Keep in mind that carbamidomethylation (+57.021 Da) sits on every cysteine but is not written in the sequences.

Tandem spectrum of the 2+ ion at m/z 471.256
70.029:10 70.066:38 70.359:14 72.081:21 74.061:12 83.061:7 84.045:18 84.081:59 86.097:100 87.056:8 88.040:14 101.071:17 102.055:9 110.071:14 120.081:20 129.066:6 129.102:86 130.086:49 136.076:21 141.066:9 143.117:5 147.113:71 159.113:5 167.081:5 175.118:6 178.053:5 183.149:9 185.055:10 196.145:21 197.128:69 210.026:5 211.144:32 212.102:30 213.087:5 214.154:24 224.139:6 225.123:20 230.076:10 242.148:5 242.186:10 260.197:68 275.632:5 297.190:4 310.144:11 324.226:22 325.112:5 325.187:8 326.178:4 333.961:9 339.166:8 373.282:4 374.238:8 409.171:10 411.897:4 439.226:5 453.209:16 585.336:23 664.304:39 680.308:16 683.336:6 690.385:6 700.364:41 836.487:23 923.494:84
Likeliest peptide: QLDNPNIK - 99%
Elemental formula: C40H68N12O14
Calculated monoisotopic mass: 940.4978 Da
Bonds covered: 5 of 7
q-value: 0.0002
Measured neutral mass: 940.497 Da
Order not shown by the fragments: Q1-L2, N4-P5
Fragment matches:
70.029 10 ?
70.066 38 imm(P)
70.359 14 ?
72.081 21 ?
74.061 12 ?
83.061 7 ?
84.045 18 imm(Q-NH3)
84.081 59 imm(K-NH3)
86.097 100 imm(L/I)
87.056 8 imm(N)
88.040 14 imm(D)
101.071 17 a1
102.055 9 ?
110.071 14 ?
120.081 20 ?
129.066 6 ?
129.102 86 y1-H2O
130.086 49 y1-NH3
136.076 21 ?
141.066 9 ?
143.117 5 ?
147.113 71 y1
159.113 5 ?
167.081 5 ?
175.118 6 ?
178.053 5 ?
183.149 9 ?
185.055 10 ?
196.145 21 ?
197.128 69 ?
210.026 5 ?
211.144 32 ?
212.102 30 NP internal
213.087 5 ?
214.154 24 a2
224.139 6 b2-H2O
225.123 20 b2-NH3
230.076 10 DN internal
242.148 5 b2
242.186 10 y2-H2O
260.197 68 y2
275.632 5 ?
297.190 4 ?
310.144 11 ?
324.226 22 ?
325.112 5 ?
325.187 8 PNI internal
326.178 4 ?
333.961 9 ?
339.166 8 b3-H2O
373.282 4 ?
374.238 8 y3
409.171 10 ?
411.897 4 ?
439.226 5 NPNI internal
453.209 16 b4-H2O
585.336 23 y5
664.304 39 b6-H2O
680.308 16 ?
683.336 6 y6-NH3
690.385 6 ?
700.364 41 y6
836.487 23 ?
923.494 84 ?

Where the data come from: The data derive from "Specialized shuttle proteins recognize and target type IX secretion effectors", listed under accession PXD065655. Sample origin: Flavobacterium johnsoniae. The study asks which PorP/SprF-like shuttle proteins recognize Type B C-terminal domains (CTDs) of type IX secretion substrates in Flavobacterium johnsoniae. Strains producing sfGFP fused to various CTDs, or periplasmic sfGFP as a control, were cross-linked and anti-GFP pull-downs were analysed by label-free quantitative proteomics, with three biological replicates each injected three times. The sample: strain: CJ1827 (streptomycin-resistant derivative of ATCC 17061); material: cell lysate; medium: Casitone Yeast Extract (CYE); extract: anti-GFP co-immunoprecipitation after DSSO cross-linking. Protein digestion was performed with trypsin. Instrument | Q Exactive Plus. Processing: isotope clusters collapsed and converted to charge 1; other peaks left as measured.